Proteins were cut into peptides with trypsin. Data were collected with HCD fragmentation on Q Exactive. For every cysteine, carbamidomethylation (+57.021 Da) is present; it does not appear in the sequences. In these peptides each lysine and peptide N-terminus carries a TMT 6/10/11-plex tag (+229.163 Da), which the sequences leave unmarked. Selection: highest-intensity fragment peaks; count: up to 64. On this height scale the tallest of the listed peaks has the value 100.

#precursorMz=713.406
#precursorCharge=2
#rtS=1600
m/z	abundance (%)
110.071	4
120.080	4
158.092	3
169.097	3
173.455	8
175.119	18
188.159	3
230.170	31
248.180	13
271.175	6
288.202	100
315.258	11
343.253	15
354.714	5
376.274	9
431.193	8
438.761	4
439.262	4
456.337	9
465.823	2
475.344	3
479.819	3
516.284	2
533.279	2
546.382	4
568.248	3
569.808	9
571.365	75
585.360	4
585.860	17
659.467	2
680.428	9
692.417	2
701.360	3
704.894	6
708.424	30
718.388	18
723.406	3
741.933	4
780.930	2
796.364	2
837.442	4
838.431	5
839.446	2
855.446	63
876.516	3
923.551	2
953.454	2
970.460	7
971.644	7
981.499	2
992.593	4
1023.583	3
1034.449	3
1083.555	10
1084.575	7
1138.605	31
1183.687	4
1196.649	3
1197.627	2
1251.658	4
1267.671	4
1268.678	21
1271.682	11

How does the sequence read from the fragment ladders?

In neutral form, the 2+ precursor at m/z 713.406 has a mass of 1424.797 Da.

Reading the y ions from the C-terminus, with water plus a proton (19.018) as the start:
y1 175.119: +156.101 = R
y2 288.202: +113.083 = L/I
y? 718.388: +430.186 = a gap, left open
y? 855.446: +137.058 = H
y? 1083.555: +228.109 = a gap, perhaps D + L/I, or E + V, or M + P
Mass difference, last y ion to MH+: 342.25 = L/I with the terminal +229.16

Take a proton (1.007) as the start and read the b series from the N-terminus:
b1 343.253: +342.246 = L/I with the terminal +229.16
b2 456.337: +113.084 = L/I
b3 571.365: +115.028 = D
b4 708.424: +137.059 = H
b6 876.516: +168.092 = a gap, perhaps A + P
b7 1023.583: +147.067 = F
b8 1138.605: +115.022 = D
Delta (MH+ - H2O - last b): 269.19 = a gap, perhaps L/I + R

So far the sequence reads LLDH{168.092}FDLR, with masses in place of the unread parts. Each L may be isoleucine.

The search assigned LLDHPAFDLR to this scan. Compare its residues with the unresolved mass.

168.092 Da is PA, whose residues add up to 168.090.
Total: 1424.798 Da calculated, 1424.797 Da from the precursor.

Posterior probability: 99%
Ions assigned: 175.119 [y(1)], 288.202 [y(2)], 718.388 [y(6)], 855.446 [y(7)], 1083.555 [y(9)], 343.253 [b(1)], 456.337 [b(2)], 571.365 [b(3)], 708.424 [b(4)], 876.516 [b(6)], 438.761 [b(6)++], 1023.583 [b(7)], 1138.605 [b(8)], 569.808 [b(8)++], 158.092 [y(1)-NH3], 271.175 [y(2)-NH3], 701.360 [y(6)-NH3], 837.442 [y(7)-H2O], 953.454 [y(8)-NH3], 315.258 [a(1)], 680.428 [a(4)], 704.894 [precursor-NH3++], 169.097 [int PA], 431.193 [int PAFD], 110.071 [imm(H)], 120.080 [imm(F)], 230.170 [intact tag], 439.262 [b(6)++ isotope]